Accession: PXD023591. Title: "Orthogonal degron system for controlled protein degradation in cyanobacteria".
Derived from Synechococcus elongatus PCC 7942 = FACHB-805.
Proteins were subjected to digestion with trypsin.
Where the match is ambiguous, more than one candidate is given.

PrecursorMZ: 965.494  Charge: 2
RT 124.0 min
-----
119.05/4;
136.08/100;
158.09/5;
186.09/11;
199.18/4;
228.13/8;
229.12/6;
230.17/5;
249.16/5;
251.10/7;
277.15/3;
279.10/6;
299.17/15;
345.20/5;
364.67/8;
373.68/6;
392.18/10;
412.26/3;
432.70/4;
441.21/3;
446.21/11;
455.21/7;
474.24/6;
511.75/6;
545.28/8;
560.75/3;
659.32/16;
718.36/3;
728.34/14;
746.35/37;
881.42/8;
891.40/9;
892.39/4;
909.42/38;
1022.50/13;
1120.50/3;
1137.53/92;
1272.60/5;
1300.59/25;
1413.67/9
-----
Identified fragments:
- 136.08: Imm-Y
- 158.09: int. AN-CO
- 186.09: int. AN
- 228.13: int. IN
- 229.12: int. ID
- 230.17: tag ion
- 249.16: int. YI-CO
- 251.10: int. SY
- 277.15: int. YI
- 279.10: int. DY
- 299.17: int. INA
- 345.20: b(1)
- 392.18: int. YID
- 412.26: int. LINA
- 474.24: b(2)
- 545.28: b(3)
- 659.32: b(4)
- 718.36: a(5)
- 728.34: b(5)-H2O
- 746.35: b(5)
- 881.42: a(6)
- 891.40: b(6)-H2O
- 892.39: b(6)-NH3
- 909.42: b(6)
- 1022.50: b(7)
- 1120.50: b(8)-NH3
- 1137.53: b(8)
- 1272.60: a(9)
- 1300.59: b(9)
- 1413.67: b(10)
Candidates, best first:
1. [TMT6plex]-DEANSYIDYLINALS [very strong]
Mods: a TMT 6/10/11-plex tag on the N-terminus | Chemical formula: C83[13C]4H133N18[15N]O30 | Monoisotopic mass: 1928.9570 Da | Precursor neutral mass: 1928.973 Da | Order taken from the database: I11-S15